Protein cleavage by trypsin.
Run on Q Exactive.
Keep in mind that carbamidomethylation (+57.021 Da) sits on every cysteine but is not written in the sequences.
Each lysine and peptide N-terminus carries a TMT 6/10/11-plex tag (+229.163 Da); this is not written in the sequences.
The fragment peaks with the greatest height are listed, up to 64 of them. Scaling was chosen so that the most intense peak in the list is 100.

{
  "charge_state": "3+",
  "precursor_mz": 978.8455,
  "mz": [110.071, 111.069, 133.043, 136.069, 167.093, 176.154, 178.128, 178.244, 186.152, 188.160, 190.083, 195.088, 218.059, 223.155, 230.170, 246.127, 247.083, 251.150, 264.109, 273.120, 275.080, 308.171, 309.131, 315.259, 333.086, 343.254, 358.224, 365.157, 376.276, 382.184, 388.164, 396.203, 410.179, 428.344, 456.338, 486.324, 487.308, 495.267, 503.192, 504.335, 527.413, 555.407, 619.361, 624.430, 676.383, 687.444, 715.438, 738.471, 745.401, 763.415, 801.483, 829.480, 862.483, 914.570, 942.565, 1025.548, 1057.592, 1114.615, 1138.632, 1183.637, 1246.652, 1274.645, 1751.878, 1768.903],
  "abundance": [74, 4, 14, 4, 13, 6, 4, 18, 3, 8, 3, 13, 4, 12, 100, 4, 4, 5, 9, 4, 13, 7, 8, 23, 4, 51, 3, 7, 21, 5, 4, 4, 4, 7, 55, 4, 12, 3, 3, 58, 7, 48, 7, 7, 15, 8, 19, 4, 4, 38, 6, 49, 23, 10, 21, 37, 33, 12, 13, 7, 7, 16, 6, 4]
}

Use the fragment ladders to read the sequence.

Charge 3+ and m/z 978.8455 put the neutral mass of the precursor at 2933.515 Da.

y series, read from the C-terminus, starting from water plus a proton (19.018):
y1 376.276: +357.258 = K(+229.16)
y2 504.335: +128.059 = Q
y3 619.361: +115.026 = D
y4 676.383: +57.022 = G
y5 763.415: +87.032 = S
y6 862.483: +99.068 = V
y7 1025.548: +163.065 = Y
y8 1138.632: +113.084 = L/I
The last y ion falls 1795.89 short of MH+, which corresponds to a stretch that the mass alone does not identify

We read the b series from the N-terminus, starting from a proton (1.007):
b1 343.254: +342.247 = L/I with the terminal +229.16
b2 456.338: +113.084 = L/I
b3 555.407: +99.069 = V
b4 715.438: +160.031 = C(+57.02)
b5 829.480: +114.042 = N
b6 942.565: +113.085 = L/I
b7 1057.592: +115.027 = D
b8 1114.615: +57.023 = G
b9 1274.645: +160.030 = C(+57.02)

Between the cleavages of b 1274.645 and y 1138.632, by the precursor mass: 522.25 = a stretch that the mass alone does not identify

That gives LLVCNLDGC(522.25 Da)LYVSGDQK; these steps do not settle the rest. Any L could be I.

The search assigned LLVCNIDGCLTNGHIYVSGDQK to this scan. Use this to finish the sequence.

LTNGH weighs 522.255, for the gap of 522.25.
Its calculated mass is 2933.514 Da, and the precursor gives 2933.515.

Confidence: 99%
Matched peaks: 110.071 [immonium H], 133.043 [immonium C(cam)], 167.093 [internal-GH-CO], 195.088 [internal-GH], 218.059 [internal-GC], 223.155 [internal-HI-CO], 230.170 [whole tag], 251.150 [internal-HI], 273.120 [internal-TNG], 275.080 [internal-CN], 308.171 [internal-GHI], 309.131 [internal-NGH], 315.259 [a1], 333.086 [internal-DGC], 343.254 [b1], 376.276 [y1], 388.164 [internal-CNI], 410.179 [internal-TNGH], 428.344 [a2], 456.338 [b2], 486.324 [y2-H2O], 487.308 [y2-NH3], 503.192 [internal-CNID], 504.335 [y2], 527.413 [a3], 555.407 [b3], 619.361 [y3], 676.383 [y4], 687.444 [a4], 715.438 [b4], 745.401 [y5-H2O], 763.415 [y5], 801.483 [a5], 829.480 [b5], 862.483 [y6], 914.570 [a6], 942.565 [b6], 1025.548 [y7], 1057.592 [b7], 1114.615 [b8], 1138.632 [y8], 1246.652 [a9], 1274.645 [b9]